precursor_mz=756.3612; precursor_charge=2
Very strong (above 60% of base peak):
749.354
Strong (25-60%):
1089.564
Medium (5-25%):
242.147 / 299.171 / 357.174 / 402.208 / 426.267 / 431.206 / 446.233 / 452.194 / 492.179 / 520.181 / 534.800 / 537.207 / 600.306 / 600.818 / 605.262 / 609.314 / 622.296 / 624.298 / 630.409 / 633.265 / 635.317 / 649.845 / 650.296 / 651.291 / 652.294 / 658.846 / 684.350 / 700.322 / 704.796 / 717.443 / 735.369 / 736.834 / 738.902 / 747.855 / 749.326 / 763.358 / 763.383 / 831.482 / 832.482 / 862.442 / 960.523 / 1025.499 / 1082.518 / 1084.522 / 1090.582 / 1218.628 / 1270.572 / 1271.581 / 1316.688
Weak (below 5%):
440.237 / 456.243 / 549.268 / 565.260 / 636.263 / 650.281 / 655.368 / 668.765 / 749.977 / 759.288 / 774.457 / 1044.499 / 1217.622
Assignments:
565.260: y5
652.294: y6
749.354: y7
862.442: y8
1025.499: y9
1082.518: y10
1270.572: y12
242.147: b2
299.171: b3
650.296: b6
763.383: b7
633.265: b6-17
622.296: a6
747.855: parent-17(2+)
Possible peptides:
  LQGMGYIPSASMTR - 0.90
Calculated mass: 1510.7272 Da | Explained intensity: 34% | Bond coverage: 8 of 13 | Observed mass: 1510.708 Da | Specificity: one end was not made by the enzyme

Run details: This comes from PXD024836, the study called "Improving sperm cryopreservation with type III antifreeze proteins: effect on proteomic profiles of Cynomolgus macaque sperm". Conditions of this sample: organism: Macaca fascicularis; material: sperm. The proteins were cleaved with trypsin. Data acquired on timsTOF Pro.